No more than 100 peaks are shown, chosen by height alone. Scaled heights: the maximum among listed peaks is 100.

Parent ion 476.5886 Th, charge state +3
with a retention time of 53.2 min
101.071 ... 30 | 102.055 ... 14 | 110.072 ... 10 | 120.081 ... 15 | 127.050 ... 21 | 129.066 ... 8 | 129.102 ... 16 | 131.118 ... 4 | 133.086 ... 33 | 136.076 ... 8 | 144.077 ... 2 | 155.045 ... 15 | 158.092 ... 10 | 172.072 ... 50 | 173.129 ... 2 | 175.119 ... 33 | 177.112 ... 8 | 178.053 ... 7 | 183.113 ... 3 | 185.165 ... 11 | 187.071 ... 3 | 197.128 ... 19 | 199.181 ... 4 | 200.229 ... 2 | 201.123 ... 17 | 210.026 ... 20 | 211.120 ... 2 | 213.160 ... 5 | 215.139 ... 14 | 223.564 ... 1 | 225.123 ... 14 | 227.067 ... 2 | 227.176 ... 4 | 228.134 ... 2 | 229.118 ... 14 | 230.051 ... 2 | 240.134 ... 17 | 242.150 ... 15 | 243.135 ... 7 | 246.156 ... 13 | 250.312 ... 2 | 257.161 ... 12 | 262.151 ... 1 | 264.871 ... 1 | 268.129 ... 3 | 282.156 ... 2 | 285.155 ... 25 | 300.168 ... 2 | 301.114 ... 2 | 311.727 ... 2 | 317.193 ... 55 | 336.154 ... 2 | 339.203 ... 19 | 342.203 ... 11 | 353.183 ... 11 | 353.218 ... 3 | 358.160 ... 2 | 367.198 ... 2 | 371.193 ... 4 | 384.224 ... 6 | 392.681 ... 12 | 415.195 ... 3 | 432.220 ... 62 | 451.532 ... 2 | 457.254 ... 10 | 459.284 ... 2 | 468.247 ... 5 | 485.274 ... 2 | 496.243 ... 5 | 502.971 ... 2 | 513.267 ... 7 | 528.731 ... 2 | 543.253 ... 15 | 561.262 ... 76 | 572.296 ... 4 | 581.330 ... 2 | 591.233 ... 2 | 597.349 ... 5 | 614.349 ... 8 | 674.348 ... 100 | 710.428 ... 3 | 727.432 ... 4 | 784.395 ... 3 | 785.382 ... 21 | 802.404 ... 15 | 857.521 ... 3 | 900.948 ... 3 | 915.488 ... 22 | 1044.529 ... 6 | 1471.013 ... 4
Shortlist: {"GNIVELQLEDAAR": "99%"}
Elemental formula: C60H102N18O22; Calculated mass: 1426.7416 Da; Precursor error: +1.7 ppm; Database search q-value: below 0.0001; Neutral mass: 1426.744 Da; Residues whose order the peaks leave open: G1-N2
Labelled peaks:
* 101.071 = imm. Q
* 102.055 = imm. E
* 144.077 = a2+
* 155.045 = b2-NH3+
* 158.092 = y1-NH3+
* 172.072 = b2+
* 175.119 = y1+
* 185.165 = internal-IV-CO
* 187.071 = internal-DA
* 201.123 = internal-VE-CO
* 213.160 = internal-IV
* 215.139 = internal-EL-CO
* 225.123 = internal-EL-H2O
* 228.134 = internal-NI
* 229.118 = internal-VE
* 242.150 = internal-LQ
* 243.135 = internal-EL
* 246.156 = y2+
* 257.161 = a3+
* 268.129 = b3-NH3+
* 285.155 = b3+
* 300.168 = y3-NH3+
* 317.193 = y3+
* 342.203 = internal-IVE
* 353.183 = internal-ELQ-H2O
* 358.160 = internal-LED
* 367.198 = b4-NH3+
* 371.193 = internal-ELQ
* 384.224 = b4+
* 415.195 = y4-NH3+
* 432.220 = y4+
* 485.274 = a5+
* 496.243 = b5-NH3+
* 513.267 = b5+
* 543.253 = y5-H2O+
* 561.262 = y5+
* 674.348 = y6+
* 784.395 = y7-H2O+
* 785.382 = y7-NH3+
* 802.404 = y7+
* 915.488 = y8+
* 1044.529 = y9+

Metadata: Sample from Schistosoma mansoni. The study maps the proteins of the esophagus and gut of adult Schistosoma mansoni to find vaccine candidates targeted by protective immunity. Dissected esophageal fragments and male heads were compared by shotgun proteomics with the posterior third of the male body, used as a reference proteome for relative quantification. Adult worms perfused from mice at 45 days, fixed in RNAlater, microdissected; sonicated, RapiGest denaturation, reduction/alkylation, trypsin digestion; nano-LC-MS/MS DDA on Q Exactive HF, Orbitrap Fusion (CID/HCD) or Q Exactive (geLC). The sample: material: esophageal fragment; time: adult, 45 days after mouse infection. Enzymatic digestion was performed using trypsin.